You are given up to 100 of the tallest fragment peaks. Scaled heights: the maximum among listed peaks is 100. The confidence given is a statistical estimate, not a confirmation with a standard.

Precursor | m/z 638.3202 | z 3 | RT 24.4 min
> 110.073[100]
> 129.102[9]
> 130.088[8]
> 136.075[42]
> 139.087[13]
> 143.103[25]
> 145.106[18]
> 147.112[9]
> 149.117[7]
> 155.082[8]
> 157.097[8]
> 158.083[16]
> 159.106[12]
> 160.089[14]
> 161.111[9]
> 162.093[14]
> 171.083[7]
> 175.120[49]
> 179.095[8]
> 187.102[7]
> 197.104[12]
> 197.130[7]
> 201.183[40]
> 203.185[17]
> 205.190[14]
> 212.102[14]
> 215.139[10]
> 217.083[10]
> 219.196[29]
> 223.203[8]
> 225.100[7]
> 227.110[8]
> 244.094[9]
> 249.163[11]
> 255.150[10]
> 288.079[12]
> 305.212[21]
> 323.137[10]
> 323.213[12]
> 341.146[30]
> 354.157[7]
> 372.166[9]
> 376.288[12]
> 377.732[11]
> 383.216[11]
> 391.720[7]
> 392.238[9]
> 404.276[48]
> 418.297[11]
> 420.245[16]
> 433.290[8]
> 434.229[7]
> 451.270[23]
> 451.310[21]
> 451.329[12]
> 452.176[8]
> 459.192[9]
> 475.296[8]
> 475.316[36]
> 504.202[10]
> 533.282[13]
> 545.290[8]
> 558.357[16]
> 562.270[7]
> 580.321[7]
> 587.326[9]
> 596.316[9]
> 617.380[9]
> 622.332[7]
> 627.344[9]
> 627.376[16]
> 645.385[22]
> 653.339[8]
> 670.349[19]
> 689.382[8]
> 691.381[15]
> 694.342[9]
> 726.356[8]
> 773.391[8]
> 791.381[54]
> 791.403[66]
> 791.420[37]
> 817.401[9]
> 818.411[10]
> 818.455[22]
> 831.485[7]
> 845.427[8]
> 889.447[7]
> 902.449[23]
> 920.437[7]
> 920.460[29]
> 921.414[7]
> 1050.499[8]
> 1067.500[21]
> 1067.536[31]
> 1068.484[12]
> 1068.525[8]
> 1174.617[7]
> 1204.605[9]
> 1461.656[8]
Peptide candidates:
1. [+304.2054]-VAM[+15.9949]SHFEPNEYIR | secure
Modifications: an iTRAQ 8-plex tag on the N-terminus and oxidation on M3 | Chemical formula: C78[13C]7H129N22[15N]O25S | Mass error: -3.6 ppm | Matched intensity: 36% | Cleavages seen: 8 of 12 | Protein: Aconitate hydratase, mitochondrial (ACO2, A0ABI8ADN6) | Protein's organism: Felis catus | Order not fixed by the main ion series: M3-H5, N9-E10, Y11-I12
Explained peaks:
immonium H: 110.073
y(6)+: 791.403
y(1)+: 175.120
b(1)+: 404.276
immonium Y: 136.075
b(2)+: 475.316
internal EPN: 341.146
y(3)+: 451.270
y(7)-H2O+: 902.449
b(4)-CH4SO+: 645.385
y(8)+: 1067.500
tag ion: 305.212
b(4)-H2O+: 691.381
a(1)+: 376.288
internal PNEY: 504.202
y(5)+: 694.342
internal SHF: 372.166
y(6)-H2O+: 773.391
y(8)-NH3+: 1050.499
y(7)+: 920.437
y(3)-NH3+: 434.229

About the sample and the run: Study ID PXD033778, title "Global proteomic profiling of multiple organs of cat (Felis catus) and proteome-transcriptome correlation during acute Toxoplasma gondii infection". In terms of species, the sample is from Felis catus. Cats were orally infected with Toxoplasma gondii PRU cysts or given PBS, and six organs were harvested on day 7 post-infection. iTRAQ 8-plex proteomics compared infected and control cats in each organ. Recorded for this sample: time: 7 days post-infection. For digestion, trypsin was used. Mass spectrometer: TripleTOF 5600.